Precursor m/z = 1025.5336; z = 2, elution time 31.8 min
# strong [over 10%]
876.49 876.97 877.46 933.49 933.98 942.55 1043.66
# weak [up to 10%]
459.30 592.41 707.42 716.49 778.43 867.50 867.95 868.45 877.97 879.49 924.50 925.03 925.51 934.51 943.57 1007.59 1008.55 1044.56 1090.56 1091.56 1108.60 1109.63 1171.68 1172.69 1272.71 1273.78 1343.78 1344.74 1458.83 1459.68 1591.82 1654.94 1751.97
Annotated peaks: y16^2+ at 876.49 | y17^2+ at 933.49 | y8 at 942.55 | y9 at 1043.66 | b11 at 1108.60 | y13 at 1458.83 | y8 13C at 943.57 | y12 at 1343.78 | y11 at 1272.71 | y16-H2O^2+ at 867.50 | y13 13C at 1459.68 | b10 at 1007.59 | y9 13C at 1044.56 | y10 at 1171.68 | y12 13C at 1344.74 | b8 at 778.43 | b10 13C at 1008.55 | y11 13C at 1273.78 | b11 13C at 1109.63 | b9 at 879.49 | b11-NH3 at 1091.56 | y6 at 716.49 | y15 at 1654.94 | b7 at 707.42 | b11-H2O at 1090.56 | y10 13C at 1172.69 | y16 at 1751.97 | b15 at 1591.82 | y4 at 459.30 | b6 at 592.41
Sequence: AINPPVDATQTPEWAALQK (high, 99%)
Bond coverage: 11 of 18
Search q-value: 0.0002
Protein match: Glucose-6-phosphate isomerase (pgi, Q8G7I6)
Position in protein: 2-20
Measured neutral mass: 2049.053 Da

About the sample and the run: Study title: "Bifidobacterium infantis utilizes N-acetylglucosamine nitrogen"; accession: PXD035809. The study covers Bifidobacterium longum subsp. infantis and Bifidobacterium longum subsp. infantis ATCC 15697 = JCM 1222 = DSM 20088. Sample conditions: strain: ATCC 15697 (UMA 272); material: cells; medium: modified MRS with L-cysteine 0.03% only; time: mid-exponential phase. Digestion of the proteins employed trypsin. MS instrument: Orbitrap Fusion. Low-resolution MS/MS; allow 0.5 m/z on fragment masses.